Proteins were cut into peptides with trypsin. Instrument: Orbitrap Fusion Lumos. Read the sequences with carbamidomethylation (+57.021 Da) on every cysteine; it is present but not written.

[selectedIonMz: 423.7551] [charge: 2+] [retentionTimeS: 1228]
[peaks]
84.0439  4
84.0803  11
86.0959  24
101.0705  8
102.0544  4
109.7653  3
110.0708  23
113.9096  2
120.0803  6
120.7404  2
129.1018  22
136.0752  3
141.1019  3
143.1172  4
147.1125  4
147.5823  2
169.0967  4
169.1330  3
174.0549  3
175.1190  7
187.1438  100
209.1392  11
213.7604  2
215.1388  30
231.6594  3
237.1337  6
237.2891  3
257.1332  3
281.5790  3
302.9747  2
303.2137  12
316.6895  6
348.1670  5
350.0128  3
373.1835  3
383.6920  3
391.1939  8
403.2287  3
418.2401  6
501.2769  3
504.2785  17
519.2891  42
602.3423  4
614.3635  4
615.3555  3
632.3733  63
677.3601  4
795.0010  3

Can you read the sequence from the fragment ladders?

The precursor appears at m/z 423.7551 with charge 2+; its neutral mass is 845.496 Da.

y ladder from the C-terminus, baseline water + proton = 19.018:
y1 147.1125: +128.0947 = K
y2 303.2137: +156.1012 = R
y3 418.2401: +115.0264 = D
y4 519.2891: +101.0490 = T
y5 632.3733: +113.0842 = L/I
Remainder from the last y ion to MH+: 214.13 = maybe L/I + T; order not shown

The steps fix (214.13 Da)LTDRK, where a mass stands for residues that they leave open. I and L are not distinguished.

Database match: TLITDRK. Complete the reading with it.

TL weighs 214.132, for the gap of 214.13.
Whole peptide: calculated 845.497 Da, measured 845.496.

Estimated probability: 99%
Peak identities: 187.1438: a2 | 632.3733: y5 | 519.2891: y4 | 215.1388: b2 | 86.0959: immonium L/I | 129.1018: y1-H2O | 303.2137: y2 | 84.0803: immonium K-NH3 | 316.6895: y5^2 | 418.2401: y3 | 147.1125: y1 | 614.3635: y5-H2O | 373.1835: TDR internal | 501.2769: y4-H2O